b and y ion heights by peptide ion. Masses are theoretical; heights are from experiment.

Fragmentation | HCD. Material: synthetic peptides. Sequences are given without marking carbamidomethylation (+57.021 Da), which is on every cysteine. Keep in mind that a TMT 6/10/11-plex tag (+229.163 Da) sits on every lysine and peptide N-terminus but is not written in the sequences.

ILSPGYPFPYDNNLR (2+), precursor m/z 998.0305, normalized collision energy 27
[
175.119  12 [y1]
288.203  3 [y2]
343.254  63 [b1]
402.246  2 [y3]
456.338  57 [b2]
516.289  61 [y4]
543.370  100 [b3]
631.316  3 [y5]
697.445  8 [b5]
726.849  4 [y12^2+]
770.365  2 [y13^2+]
860.508  31 [b6]
891.432  11 [y7]
957.561  1 [b7]
1038.500  2 [y8]
1104.629  10 [b8]
1135.553  23 [y9]
1298.616  2 [y10]
1355.638  3 [y11]
1452.691  20 [y12]
1479.772  7 [b11]
1539.723  7 [y13]
1652.807  6 [y14]
]

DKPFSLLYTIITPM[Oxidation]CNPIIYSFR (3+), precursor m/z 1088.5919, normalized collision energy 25
[
322.187  2 [y2]
345.197  3 [b1]
409.219  9 [y3]
572.283  13 [y4]
573.850  3 [b6^2+]
630.392  15 [b7^2+]
685.367  7 [y5]
707.336  38 [y11^2+]
711.924  19 [b8^2+]
757.860  20 [y12^2+]
762.447  44 [b9^2+]
814.402  2 [y13^2+]
818.989  59 [b10^2+]
870.944  2 [y14^2+]
875.531  90 [b11^2+]
895.504  7 [y7]
921.468  2 [y15^2+]
926.055  100 [b12^2+]
1009.547  4 [y8]
1169.577  2 [y9]
1185.136  5 [b16^2+]
1259.776  2 [b7]
1290.204  4 [b18^2+]
1316.613  2 [y10]
1346.747  7 [b19^2+]
1413.665  58 [y11]
1422.840  4 [b8]
1428.278  4 [b20^2+]
1514.713  25 [y12]
1627.797  10 [y13]
1636.971  4 [b10]
1750.056  3 [b11]
1851.103  3 [b12]
]

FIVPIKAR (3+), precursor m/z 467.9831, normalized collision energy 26
[
175.119  51 [y1]
246.156  3 [y2]
302.211  3 [y3^2+]
377.239  14 [b1]
407.279  22 [y5^2+]
456.813  10 [y6^2+]
490.323  49 [b2]
513.355  33 [y7^2+]
578.897  54 [b6^2+]
589.391  56 [b3]
603.414  4 [y3]
614.415  100 [b7^2+]
716.498  2 [y4]
813.551  20 [y5]
912.619  3 [y6]
1025.703  2 [y7]
]

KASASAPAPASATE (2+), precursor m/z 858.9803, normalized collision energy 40
[
148.060  8 [y1]
249.108  21 [y2]
320.145  1 [y3]
407.177  2 [y4]
536.332  29 [b7^2+]
571.850  100 [b8^2+]
575.267  18 [y6]
587.428  19 [b1]
620.377  8 [b9^2+]
655.895  15 [b10^2+]
658.465  10 [b2]
699.411  7 [b11^2+]
734.930  1 [b12^2+]
743.357  3 [y8]
745.497  12 [b3]
816.534  17 [b4]
903.566  37 [b5]
974.604  50 [b6]
1071.656  8 [b7]
1142.693  29 [b8]
1310.783  2 [b10]
]

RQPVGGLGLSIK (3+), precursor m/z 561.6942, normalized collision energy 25
[
376.276  67 [y1]
469.293  33 [b7^2+]
489.360  33 [y2]
497.803  33 [b8^2+]
554.345  100 [b9^2+]
576.392  100 [y3]
597.861  67 [b10^2+]
746.497  33 [y5]
]

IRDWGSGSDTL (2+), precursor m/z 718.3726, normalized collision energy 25
[
233.150  5 [y2]
343.254  2 [b1]
429.245  1 [b5^2+]
472.761  1 [b6^2+]
499.355  2 [b2]
501.272  1 [b7^2+]
544.788  2 [b8^2+]
602.301  100 [b9^2+]
614.382  20 [b3]
636.284  1 [y7]
652.825  27 [b10^2+]
822.363  11 [y8]
1093.491  1 [y10]
1203.596  2 [b9]
]

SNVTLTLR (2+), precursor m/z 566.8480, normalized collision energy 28
[
175.119  100 [y1]
288.203  7 [y2]
317.202  15 [b1]
389.251  4 [y3]
431.245  8 [b2]
502.335  6 [y4]
530.314  12 [b3]
603.382  6 [y5]
631.361  11 [b4]
744.445  14 [b5]
816.494  6 [y7]
845.493  19 [b6]
958.577  12 [b7]
]

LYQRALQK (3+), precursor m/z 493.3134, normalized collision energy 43
[
343.254  78 [b1]
376.276  100 [y1]
395.742  22 [b4^2+]
504.334  58 [y2]
506.318  90 [b2]
568.343  14 [y7^2+]
617.418  31 [y3]
634.376  37 [b3]
688.456  33 [y4]
]

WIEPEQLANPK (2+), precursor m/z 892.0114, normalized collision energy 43
[
376.276  27 [y1]
416.250  92 [b1]
473.328  100 [y2]
529.334  37 [b2]
587.371  13 [y3]
658.376  52 [b3]
755.429  2 [b4]
771.493  4 [y5]
884.472  9 [b5]
899.551  2 [y6]
1012.530  9 [b6]
1125.614  8 [b7]
1196.651  2 [b8]
1310.694  2 [b9]
]

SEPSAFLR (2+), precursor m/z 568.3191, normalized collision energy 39
[
175.119  100 [y1]
288.203  8 [y2]
317.202  23 [b1]
345.700  1 [y6^2+]
435.271  4 [y3]
446.245  59 [b2]
506.309  5 [y4]
543.298  2 [b3]
593.341  3 [y5]
630.330  20 [b4]
690.393  67 [y6]
701.367  69 [b5]
819.436  7 [y7]
848.435  40 [b6]
961.519  12 [b7]
]

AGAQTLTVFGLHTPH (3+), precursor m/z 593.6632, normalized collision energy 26
[
120.081  19 [immonium F]
156.077  46 [y1]
246.122  12 [y4^2+]
253.130  42 [y2]
302.664  8 [y5^2+]
331.174  19 [y6^2+]
354.177  27 [y3]
404.709  73 [y7^2+]
429.266  15 [b3]
454.243  35 [y8^2+]
491.236  27 [y4]
504.767  38 [y9^2+]
557.324  50 [b4]
561.309  12 [y10^2+]
604.320  15 [y5]
611.833  8 [y11^2+]
658.372  100 [b5]
661.342  77 [y6]
713.406  15 [b12^2+]
763.930  15 [b13^2+]
771.456  35 [b6]
808.410  96 [y7]
812.456  8 [b14^2+]
872.504  31 [b7]
907.478  31 [y8]
971.572  19 [b8]
1008.526  46 [y9]
1121.610  4 [y10]
1175.662  4 [b10]
1288.746  4 [b11]
]

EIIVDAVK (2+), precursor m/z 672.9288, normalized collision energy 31
[
359.213  49 [b1]
376.276  42 [y1]
472.297  53 [b2]
475.344  13 [y2]
546.381  100 [y3]
585.381  55 [b3]
661.408  43 [y4]
684.449  32 [b4]
760.477  50 [y5]
799.476  90 [b5]
870.513  22 [b6]
873.561  46 [y6]
969.582  22 [b7]
986.645  32 [y7]
]

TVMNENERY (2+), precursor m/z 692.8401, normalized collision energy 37
[
182.081  15 [y1]
331.218  83 [b1]
338.182  64 [y2]
430.286  99 [b2]
467.225  18 [y3]
561.327  86 [b3]
581.268  64 [y4]
602.303  47 [b8^2+]
675.370  95 [b4]
710.310  14 [y5]
804.412  100 [b5]
824.353  20 [y6]
918.455  62 [b6]
955.394  60 [y7]
1047.498  67 [b7]
1054.462  68 [y8]
]

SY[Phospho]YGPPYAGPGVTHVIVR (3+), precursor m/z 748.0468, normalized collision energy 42
[
175.119  12 [y1]
274.187  4 [y2]
312.203  3 [y5^2+]
317.202  7 [b1]
362.727  2 [y6^2+]
387.271  7 [y3]
440.772  3 [y8^2+]
486.340  9 [y4]
489.298  3 [y9^2+]
517.809  2 [y10^2+]
560.232  17 [b2]
623.399  9 [y5]
723.295  16 [b3]
724.446  14 [y6]
780.317  100 [b4]
823.515  3 [y7]
877.369  8 [b5]
880.536  8 [y8]
977.589  11 [y9]
1034.611  14 [y10]
1105.648  10 [y11]
1137.486  3 [b7]
1208.523  1 [b8]
1265.544  1 [b9]
1268.711  3 [y12]
1365.764  3 [y13]
]